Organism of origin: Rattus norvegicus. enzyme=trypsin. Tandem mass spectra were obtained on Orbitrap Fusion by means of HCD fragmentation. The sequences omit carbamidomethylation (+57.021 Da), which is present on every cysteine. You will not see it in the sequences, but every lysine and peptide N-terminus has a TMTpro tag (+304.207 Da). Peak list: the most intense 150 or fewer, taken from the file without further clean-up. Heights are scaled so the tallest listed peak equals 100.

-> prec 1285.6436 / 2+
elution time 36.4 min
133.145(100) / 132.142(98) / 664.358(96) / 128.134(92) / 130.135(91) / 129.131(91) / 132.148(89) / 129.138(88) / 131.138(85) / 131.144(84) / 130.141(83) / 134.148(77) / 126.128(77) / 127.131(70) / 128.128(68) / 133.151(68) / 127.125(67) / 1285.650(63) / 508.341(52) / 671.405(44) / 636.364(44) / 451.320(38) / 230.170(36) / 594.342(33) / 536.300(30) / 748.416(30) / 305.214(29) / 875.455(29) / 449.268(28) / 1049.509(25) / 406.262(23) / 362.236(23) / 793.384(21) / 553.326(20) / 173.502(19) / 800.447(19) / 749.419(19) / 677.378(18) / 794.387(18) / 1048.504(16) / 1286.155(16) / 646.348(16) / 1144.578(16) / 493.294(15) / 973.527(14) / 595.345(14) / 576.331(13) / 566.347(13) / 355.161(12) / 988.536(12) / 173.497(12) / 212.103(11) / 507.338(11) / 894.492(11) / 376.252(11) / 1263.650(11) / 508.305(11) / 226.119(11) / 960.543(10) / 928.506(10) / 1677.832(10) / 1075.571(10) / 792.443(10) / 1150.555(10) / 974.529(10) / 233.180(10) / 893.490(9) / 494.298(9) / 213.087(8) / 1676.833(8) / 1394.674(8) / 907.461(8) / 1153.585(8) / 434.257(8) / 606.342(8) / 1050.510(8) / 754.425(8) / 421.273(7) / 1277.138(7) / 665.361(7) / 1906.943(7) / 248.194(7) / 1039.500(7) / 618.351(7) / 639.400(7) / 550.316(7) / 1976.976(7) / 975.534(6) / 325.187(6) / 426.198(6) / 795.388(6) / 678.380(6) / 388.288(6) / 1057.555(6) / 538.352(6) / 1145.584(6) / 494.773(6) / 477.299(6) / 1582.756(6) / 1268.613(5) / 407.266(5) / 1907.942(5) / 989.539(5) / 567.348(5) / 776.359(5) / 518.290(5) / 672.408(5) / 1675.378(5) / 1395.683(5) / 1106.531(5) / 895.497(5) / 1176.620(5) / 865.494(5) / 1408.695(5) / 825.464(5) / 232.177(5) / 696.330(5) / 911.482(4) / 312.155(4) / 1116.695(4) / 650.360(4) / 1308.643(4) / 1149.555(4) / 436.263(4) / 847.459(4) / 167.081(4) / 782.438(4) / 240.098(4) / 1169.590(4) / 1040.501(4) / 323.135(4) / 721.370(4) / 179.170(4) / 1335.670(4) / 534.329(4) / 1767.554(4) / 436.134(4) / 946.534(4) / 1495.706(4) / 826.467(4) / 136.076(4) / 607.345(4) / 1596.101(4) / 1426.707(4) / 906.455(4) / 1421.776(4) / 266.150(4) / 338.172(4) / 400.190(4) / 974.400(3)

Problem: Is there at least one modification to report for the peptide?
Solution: No, none.

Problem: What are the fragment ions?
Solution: 451.320 y(1), 508.341 y(2), 671.405 y(3), 800.447 y(4), 928.506 y(5), 1057.555 y(6), 1144.578 y(7), 1394.674 y(9), 1582.756 y(11), 1906.943 y(14), 362.236 b(1), 449.268 b(2), 536.300 b(3), 664.358 b(4), 875.455 b(6), 988.536 b(7), 1075.571 b(8), 1176.620 b(9), 1263.650 b(10), 1426.707 b(11), 782.438 y(4)-H2O, 911.482 y(5)-NH3, 1677.832 y(12)-H2O, 518.290 b(3)-H2O, 646.348 b(4)-H2O, 1408.695 b(11)-H2O, 421.273 a(2), 508.305 a(3), 636.364 a(4), 847.459 a(6), 960.543 a(7), 1277.138 p-NH3++, 1285.650 p++, 212.103 int. PN, 226.119 int. QP, 325.187 int. PNL, 136.076 imm. Y, 305.214 whole tag, 126.128 reporter ion, 127.125 reporter ion, 127.131 reporter ion, 128.128 reporter ion, 128.134 reporter ion, 129.131 reporter ion, 129.138 reporter ion, 130.135 reporter ion, 130.141 reporter ion, 131.138 reporter ion, 131.144 reporter ion, 132.142 reporter ion, 132.148 reporter ion, 133.145 reporter ion, 133.151 reporter ion, 134.148 reporter ion, 665.361 b(4) M+1, 672.408 y(3) M+1, 989.539 b(7) M+1, 1145.584 y(7) M+1, 1286.155 p++ M+1, 1395.683 y(9) M+1, 1907.942 y(14) M+1

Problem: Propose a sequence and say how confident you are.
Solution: GSSQPNLSTSYSEQEYGK
Chance of being right: 99%

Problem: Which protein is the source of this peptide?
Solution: Epsin 2 (Epn2, F1LQ45), residues 171 to 188.

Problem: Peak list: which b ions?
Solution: b1, b2, b3, b4, b6, b7, b8, b9, b10 and b11.

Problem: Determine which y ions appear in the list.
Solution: y1, y2, y3, y4, y5, y6, y7, y9, y11 and y14.

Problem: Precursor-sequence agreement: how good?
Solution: -2.6 ppm, based on a calculated m/z of 1285.6469.